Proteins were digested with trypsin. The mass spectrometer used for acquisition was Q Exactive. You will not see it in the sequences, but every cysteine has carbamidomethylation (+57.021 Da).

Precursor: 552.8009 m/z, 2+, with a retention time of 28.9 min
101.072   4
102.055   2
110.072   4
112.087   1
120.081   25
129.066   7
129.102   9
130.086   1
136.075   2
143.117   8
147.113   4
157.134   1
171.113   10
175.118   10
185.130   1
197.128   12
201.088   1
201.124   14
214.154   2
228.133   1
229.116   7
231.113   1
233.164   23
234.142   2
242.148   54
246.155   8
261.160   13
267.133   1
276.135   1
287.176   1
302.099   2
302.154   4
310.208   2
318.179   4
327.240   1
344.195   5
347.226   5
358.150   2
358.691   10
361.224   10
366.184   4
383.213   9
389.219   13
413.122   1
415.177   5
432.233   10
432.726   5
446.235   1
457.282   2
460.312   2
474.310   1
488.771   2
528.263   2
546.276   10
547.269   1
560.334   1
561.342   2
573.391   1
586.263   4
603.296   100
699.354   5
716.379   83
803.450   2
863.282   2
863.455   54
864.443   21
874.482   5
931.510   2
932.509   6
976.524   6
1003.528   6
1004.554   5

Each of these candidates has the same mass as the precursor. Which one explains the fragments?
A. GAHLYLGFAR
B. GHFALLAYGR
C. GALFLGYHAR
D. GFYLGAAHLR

C

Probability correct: 99%
Peak labels: 101.072 [a2] | 110.072 [imm H] | 112.087 [imm R-NH3] | 120.081 [imm F] | 129.066 [b2] | 136.075 [imm Y] | 143.117 [int LG-CO] | 157.134 [int AL-CO] | 171.113 [int LG] | 175.118 [y1] | 185.130 [int AL] | 214.154 [a3] | 233.164 [int LF-CO] | 242.148 [b3] | 246.155 [y2] | 261.160 [int LF] | 302.154 [y5++] | 318.179 [int FLG] | 358.150 [int GYH] | 358.691 [y6++] | 361.224 [a4] | 366.184 [y3-NH3] | 383.213 [y3] | 389.219 [b4] | 432.233 [y7++] | 488.771 [y8++] | 528.263 [y4-H2O] | 546.276 [y4] | 586.263 [y5-NH3] | 603.296 [y5] | 699.354 [y6-NH3] | 716.379 [y6] | 863.455 [y7] | 976.524 [y8]